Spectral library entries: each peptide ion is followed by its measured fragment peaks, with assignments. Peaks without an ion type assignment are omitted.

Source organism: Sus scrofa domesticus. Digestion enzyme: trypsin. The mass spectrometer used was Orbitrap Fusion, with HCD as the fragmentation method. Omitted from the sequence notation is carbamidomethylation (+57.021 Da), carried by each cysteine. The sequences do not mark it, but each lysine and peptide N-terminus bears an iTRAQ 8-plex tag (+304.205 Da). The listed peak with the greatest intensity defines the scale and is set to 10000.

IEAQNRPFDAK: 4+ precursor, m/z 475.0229
(305.207 10000) <tag ion>
(390.297 1965) <a1>
(418.292 6865) <b1>
(451.313 4080) <y1>
(522.352 1100) <y2>
(547.334 3120) <b2>
(576.325 1034) <y7++>
Estimated probability: 99%